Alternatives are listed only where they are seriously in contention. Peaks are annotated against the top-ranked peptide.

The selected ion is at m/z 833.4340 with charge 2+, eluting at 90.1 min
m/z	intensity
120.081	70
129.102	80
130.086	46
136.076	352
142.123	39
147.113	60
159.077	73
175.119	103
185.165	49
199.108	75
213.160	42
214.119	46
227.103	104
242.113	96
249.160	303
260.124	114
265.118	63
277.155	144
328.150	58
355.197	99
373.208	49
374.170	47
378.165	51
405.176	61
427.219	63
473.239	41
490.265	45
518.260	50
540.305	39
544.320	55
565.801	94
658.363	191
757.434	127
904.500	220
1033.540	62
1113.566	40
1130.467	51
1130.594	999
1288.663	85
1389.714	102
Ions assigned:
175.119,y1+ +R
544.320,y5+
658.363,y6+ +N
757.434,y7+ +V
904.500,y8+ +F
1033.540,y9+ +E
1130.594,y10+ +P
565.801,y10++
1288.663,y12+ +GT
1389.714,y13+ +T
277.155,b2+ +LY
1113.566,y10-NH3+
518.260,b5-H2O+
249.160,a2+
159.077,internal TG
199.108,internal TP
214.119,internal VN
227.103,internal PE
242.113,internal TGT-H2O
260.124,internal TGT
265.118,internal YT
328.150,internal TPE
374.170,internal PEF
473.239,internal PEFV
120.081,imm(F)
136.076,imm(Y)
Sequences that fit:
#1 LYTGTPEFVNGLQAR - 99%
Mods: none | Formula: C75H116N20O23 | Calculated mass: 1664.8522 Da | Mass error: +0.7 ppm | Matched intensity: 83% | Bond coverage: 9 of 14 | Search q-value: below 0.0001 | Source protein: Ergosterol biosynthesis 28 homolog (A0A8P4G388) | Taxon: Dicentrarchus labrax | Measured neutral mass: 1664.853 Da | Residues whose order the peaks leave open: L1-Y2, G4-T5, G11-A14

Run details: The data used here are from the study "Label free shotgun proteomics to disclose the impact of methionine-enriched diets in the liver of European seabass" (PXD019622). Source organism: Dicentrarchus labrax. Recorded for this sample: material: liver; time: 85 days of feeding. Proteins were proteolysed with trypsin. Spectra from Q Exactive.